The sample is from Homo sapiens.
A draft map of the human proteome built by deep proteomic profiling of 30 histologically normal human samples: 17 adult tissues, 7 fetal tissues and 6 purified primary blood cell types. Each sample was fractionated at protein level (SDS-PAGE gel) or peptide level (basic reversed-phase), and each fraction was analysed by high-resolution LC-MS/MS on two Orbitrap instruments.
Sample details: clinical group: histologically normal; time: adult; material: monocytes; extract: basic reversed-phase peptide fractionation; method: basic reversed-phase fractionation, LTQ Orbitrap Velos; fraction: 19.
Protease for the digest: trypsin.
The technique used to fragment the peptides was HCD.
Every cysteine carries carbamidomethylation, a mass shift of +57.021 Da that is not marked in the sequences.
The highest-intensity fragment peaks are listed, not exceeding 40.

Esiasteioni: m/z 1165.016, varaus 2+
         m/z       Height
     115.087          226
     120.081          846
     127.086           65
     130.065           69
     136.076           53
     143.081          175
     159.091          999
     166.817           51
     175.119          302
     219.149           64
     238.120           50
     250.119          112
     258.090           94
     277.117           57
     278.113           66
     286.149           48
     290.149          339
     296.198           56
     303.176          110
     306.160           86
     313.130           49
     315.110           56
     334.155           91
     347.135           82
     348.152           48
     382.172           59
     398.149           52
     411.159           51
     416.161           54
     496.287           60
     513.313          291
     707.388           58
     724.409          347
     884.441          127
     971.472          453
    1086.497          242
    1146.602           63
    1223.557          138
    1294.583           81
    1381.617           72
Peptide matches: {"[Carbamyl]-VFWSGPCASAHDSCPNPIQR": 0.99}
Modifications: carbamylation on the N-terminus; Calculated mass: 2328.0164 Da; Matched intensity: 84%; Bonds covered: 12 of 19; Species: Homo sapiens; Neutral mass: 2328.017 Da; Residues the ladder does not order: W3-A8, P15-N16, P17-I18
Fragment ions:
| m/z | ion |
|---|---|
| 115.09 | a1 |
| 120.08 | imm F |
| 143.08 | b1 |
| 159.09 | imm W |
| 175.12 | y1 |
| 258.09 | int PC |
| 286.15 | y2-NH3 |
| 290.15 | b2 |
| 303.18 | y2 |
| 306.16 | int FW-CO |
| 315.11 | int GPC |
| 334.16 | int FW |
| 411.16 | int SAHD |
| 416.16 | int PCAS |
| 496.29 | y4-NH3 |
| 513.31 | y4 |
| 707.39 | y6-NH3 |
| 724.41 | y6 |
| 884.44 | y7 |
| 971.47 | y8 |
| 1086.50 | y9 |
| 1223.56 | y10 |
| 1294.58 | y11 |
| 1381.62 | y12 |